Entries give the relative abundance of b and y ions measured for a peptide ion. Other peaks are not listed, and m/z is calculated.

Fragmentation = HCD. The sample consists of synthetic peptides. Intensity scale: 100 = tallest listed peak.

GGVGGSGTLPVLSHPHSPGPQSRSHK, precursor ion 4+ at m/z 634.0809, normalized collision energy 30
mz 115.0502 rel_int 1 assignment b2
mz 147.1128 rel_int 4 assignment y1
mz 214.1186 rel_int 9 assignment b3
mz 271.1401 rel_int 7 assignment b4
mz 328.1616 rel_int 2 assignment b5
mz 415.1936 rel_int 2 assignment b6
mz 420.2278 rel_int 1 assignment y7^2
mz 438.8936 rel_int 1 assignment y12^3
mz 497.2649 rel_int 7 assignment y9^2
mz 514.2671 rel_int 1 assignment b17^3
mz 540.7809 rel_int 4 assignment y10^2
mz 551.2852 rel_int 1 assignment y15^3
mz 584.3080 rel_int 2 assignment y16^3
mz 616.6589 rel_int 49 assignment y17^3
mz 654.3536 rel_int 14 assignment y18^3
mz 657.8367 rel_int 13 assignment y12^2
mz 658.8515 rel_int 4 assignment b15^2
mz 686.3468 rel_int 3 assignment b9
mz 707.0434 rel_int 6 assignment y20^3
mz 726.3661 rel_int 6 assignment y13^2
mz 736.0540 rel_int 2 assignment y21^3
mz 750.7173 rel_int 7 assignment b24^3
mz 755.0612 rel_int 3 assignment y22^3
mz 769.8822 rel_int 10 assignment y14^2
mz 770.8970 rel_int 3 assignment b17^2
mz 774.0684 rel_int 9 assignment y23^3
mz 826.4242 rel_int 9 assignment y15^2
mz 839.4482 rel_int 1 assignment y7
mz 875.9584 rel_int 5 assignment y16^2
mz 924.4848 rel_int 100 assignment y17^2
mz 981.0269 rel_int 7 assignment y18^2
mz 993.5225 rel_int 5 assignment y9
mz 1031.5507 rel_int 1 assignment y19^2
mz 1314.6661 rel_int 3 assignment y12

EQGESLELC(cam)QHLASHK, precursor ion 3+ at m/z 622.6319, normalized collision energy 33
mz 147.1128 rel_int 33 assignment y1
mz 258.1085 rel_int 25 assignment b2
mz 284.1717 rel_int 27 assignment y2
mz 371.2037 rel_int 33 assignment y3
mz 442.2408 rel_int 37 assignment y4
mz 490.7402 rel_int 33 assignment y8^2
mz 547.2822 rel_int 64 assignment y9^2
mz 555.3250 rel_int 28 assignment y5
mz 611.8035 rel_int 69 assignment y10^2
mz 668.3455 rel_int 40 assignment y11^2
mz 692.3839 rel_int 39 assignment y6
mz 711.8616 rel_int 100 assignment y12^2
mz 804.8936 rel_int 84 assignment y14^2
mz 820.4424 rel_int 23 assignment y7
mz 980.4731 rel_int 42 assignment y8
mz 1093.5571 rel_int 31 assignment y9
mz 1222.5997 rel_int 16 assignment y10

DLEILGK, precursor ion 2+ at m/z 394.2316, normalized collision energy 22
mz 147.1128 rel_int 3 assignment y1
mz 204.1343 rel_int 20 assignment y2
mz 229.1183 rel_int 27 assignment b2
mz 317.2183 rel_int 17 assignment y3
mz 336.7182 rel_int 5 assignment y6^2
mz 358.1609 rel_int 10 assignment b3
mz 430.3024 rel_int 27 assignment y4
mz 471.2449 rel_int 4 assignment b4
mz 559.3450 rel_int 100 assignment y5
mz 584.3290 rel_int 1 assignment b5
mz 672.4291 rel_int 8 assignment y6

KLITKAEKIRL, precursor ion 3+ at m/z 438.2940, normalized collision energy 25
mz 132.1019 rel_int 3 assignment y1
mz 242.1863 rel_int 2 assignment b2
mz 355.2704 rel_int 1 assignment b3
mz 365.2345 rel_int 8 assignment y6^2
mz 401.2871 rel_int 5 assignment y3
mz 429.2820 rel_int 3 assignment y7^2
mz 479.8058 rel_int 17 assignment y8^2
mz 529.3820 rel_int 8 assignment y4
mz 536.3478 rel_int 83 assignment y9^2
mz 592.8899 rel_int 100 assignment y10^2
mz 658.4246 rel_int 5 assignment y5
mz 729.4617 rel_int 8 assignment y6
mz 958.6044 rel_int 3 assignment y8

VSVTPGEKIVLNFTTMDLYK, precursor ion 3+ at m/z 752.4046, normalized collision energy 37
mz 147.1128 rel_int 63 assignment y1
mz 187.1077 rel_int 100 assignment b2
mz 286.1761 rel_int 10 assignment b3
mz 310.1761 rel_int 77 assignment y2
mz 387.2238 rel_int 32 assignment b4
mz 423.2602 rel_int 42 assignment y3
mz 538.2871 rel_int 39 assignment y4
mz 669.3276 rel_int 35 assignment y5
mz 670.3406 rel_int 12 assignment b7
mz 770.3753 rel_int 65 assignment y6
mz 793.4365 rel_int 6 assignment y13^2
mz 871.4230 rel_int 79 assignment y7
mz 911.5197 rel_int 16 assignment b9
mz 934.9949 rel_int 21 assignment y16^2
mz 985.5188 rel_int 8 assignment y17^2
mz 1018.4914 rel_int 43 assignment y8
mz 1132.5343 rel_int 46 assignment y9
mz 1245.6184 rel_int 48 assignment y10
mz 1344.6868 rel_int 56 assignment y11
mz 1457.7709 rel_int 21 assignment y12

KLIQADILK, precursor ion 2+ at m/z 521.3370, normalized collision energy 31
mz 147.1128 rel_int 55 assignment y1
mz 242.1863 rel_int 21 assignment b2
mz 260.1969 rel_int 22 assignment y2
mz 355.2704 rel_int 17 assignment b3
mz 373.2809 rel_int 24 assignment y3
mz 400.7475 rel_int 4 assignment y7^2
mz 488.3079 rel_int 4 assignment y4
mz 559.3450 rel_int 19 assignment y5
mz 669.3930 rel_int 35 assignment b6
mz 687.4036 rel_int 42 assignment y6
mz 782.4771 rel_int 31 assignment b7
mz 800.4876 rel_int 100 assignment y7
mz 895.5612 rel_int 22 assignment b8
mz 913.5717 rel_int 54 assignment y8

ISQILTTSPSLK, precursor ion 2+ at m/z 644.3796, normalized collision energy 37
mz 147.1128 rel_int 9 assignment y1
mz 201.1234 rel_int 10 assignment b2
mz 260.1969 rel_int 14 assignment y2
mz 329.1819 rel_int 36 assignment b3
mz 347.2289 rel_int 9 assignment y3
mz 442.2660 rel_int 9 assignment b4
mz 444.2816 rel_int 100 assignment y4
mz 531.3137 rel_int 33 assignment y5
mz 632.3614 rel_int 28 assignment y6
mz 733.4091 rel_int 64 assignment y7
mz 846.4931 rel_int 71 assignment y8
mz 959.5771 rel_int 29 assignment y9
mz 1087.6357 rel_int 3 assignment y10
mz 1174.6677 rel_int 7 assignment y11

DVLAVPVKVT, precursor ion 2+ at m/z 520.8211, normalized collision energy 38
mz 120.0655 rel_int 9 assignment y1
mz 215.1026 rel_int 100 assignment b2
mz 219.1339 rel_int 5 assignment y2
mz 272.1787 rel_int 11 assignment y5^2
mz 321.7129 rel_int 3 assignment y6^2
mz 328.1867 rel_int 92 assignment b3
mz 347.2289 rel_int 48 assignment y3
mz 399.2238 rel_int 47 assignment b4
mz 446.2973 rel_int 5 assignment y4
mz 498.2922 rel_int 2 assignment b5
mz 543.3501 rel_int 79 assignment y5
mz 642.4185 rel_int 19 assignment y6
mz 713.4556 rel_int 9 assignment y7
mz 826.5397 rel_int 7 assignment y8
mz 921.5768 rel_int 1 assignment b9

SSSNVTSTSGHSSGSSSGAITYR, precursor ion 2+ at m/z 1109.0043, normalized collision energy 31
mz 175.1190 rel_int 24 assignment y1
mz 338.1823 rel_int 16 assignment y2
mz 376.1463 rel_int 28 assignment b4
mz 439.2299 rel_int 27 assignment y3
mz 475.2147 rel_int 33 assignment b5
mz 552.3140 rel_int 12 assignment y4
mz 576.2624 rel_int 17 assignment b6
mz 623.3511 rel_int 10 assignment y5
mz 680.3726 rel_int 12 assignment y6
mz 767.4046 rel_int 11 assignment y7
mz 777.8608 rel_int 9 assignment y16^2
mz 821.3768 rel_int 25 assignment y17^2
mz 854.4366 rel_int 14 assignment y8
mz 871.9006 rel_int 41 assignment y18^2
mz 921.4348 rel_int 11 assignment y19^2
mz 941.4687 rel_int 10 assignment y9
mz 978.4563 rel_int 11 assignment y20^2
mz 998.4902 rel_int 34 assignment y10
mz 1021.9724 rel_int 12 assignment y21^2
mz 1045.4545 rel_int 34 assignment b11
mz 1085.5222 rel_int 60 assignment y11
mz 1132.4866 rel_int 22 assignment b12
mz 1172.5542 rel_int 100 assignment y12
mz 1219.5186 rel_int 11 assignment b13
mz 1309.6132 rel_int 50 assignment y13
mz 1366.6345 rel_int 63 assignment y14
mz 1453.6666 rel_int 58 assignment y15
mz 1554.7142 rel_int 32 assignment y16
mz 1641.7463 rel_int 39 assignment y17
mz 1742.7939 rel_int 57 assignment y18

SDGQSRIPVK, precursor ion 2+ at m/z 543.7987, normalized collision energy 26
mz 147.1128 rel_int 45 assignment y1
mz 203.0663 rel_int 4 assignment b2
mz 343.2340 rel_int 26 assignment y3
mz 421.2118 rel_int 19 assignment b8^2
mz 442.7693 rel_int 100 assignment y8^2
mz 456.3181 rel_int 4 assignment y4
mz 470.7460 rel_int 4 assignment b9^2
mz 500.2827 rel_int 4 assignment y9^2
mz 631.2794 rel_int 3 assignment b6
mz 699.4512 rel_int 11 assignment y6
mz 744.3635 rel_int 32 assignment b7
mz 884.5312 rel_int 10 assignment y8
mz 940.4847 rel_int 55 assignment b9